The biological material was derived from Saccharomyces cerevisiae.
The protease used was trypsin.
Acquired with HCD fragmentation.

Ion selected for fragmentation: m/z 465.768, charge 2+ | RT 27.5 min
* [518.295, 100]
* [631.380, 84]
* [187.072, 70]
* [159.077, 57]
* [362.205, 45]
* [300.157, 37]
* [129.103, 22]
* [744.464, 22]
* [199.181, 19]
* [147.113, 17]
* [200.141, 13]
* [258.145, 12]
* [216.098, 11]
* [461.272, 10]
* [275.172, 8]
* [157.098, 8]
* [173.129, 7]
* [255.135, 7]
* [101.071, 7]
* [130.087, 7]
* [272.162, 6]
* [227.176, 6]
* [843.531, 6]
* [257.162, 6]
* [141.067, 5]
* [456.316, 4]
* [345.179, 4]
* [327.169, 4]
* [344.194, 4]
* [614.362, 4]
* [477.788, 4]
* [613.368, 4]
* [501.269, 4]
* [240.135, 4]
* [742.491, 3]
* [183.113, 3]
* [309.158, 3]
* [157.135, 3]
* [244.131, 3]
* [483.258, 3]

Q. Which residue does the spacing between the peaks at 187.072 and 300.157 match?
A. The gap equals 113.085 and corresponds to leucine or isoleucine (L/I), which has a residue mass of 113.084.

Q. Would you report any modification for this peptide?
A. None.

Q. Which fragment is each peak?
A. 147.113 (y1 +K); 275.172 (y2 +Q); 362.205 (y3 +S); 461.272 (y4 +V); 518.295 (y5 +G); 631.380 (y6 +L); 744.464 (y7 +L); 187.072 (b2 +DA); 300.157 (b3 +L); 129.103 (y1-H2O); 130.087 (y1-NH3); 257.162 (y2-H2O); 258.145 (y2-NH3); 344.194 (y3-H2O); 345.179 (y3-NH3); 501.269 (y5-NH3); 613.368 (y6-H2O); 159.077 (a2); 272.162 (a3); 157.098 (int GV); 199.181 (int LL-CO); 216.098 (int SQ); 227.176 (int LL); 244.131 (int GVS); 101.071 (imm. Q)

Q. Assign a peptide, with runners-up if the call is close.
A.
- DALLGVSQK (99%)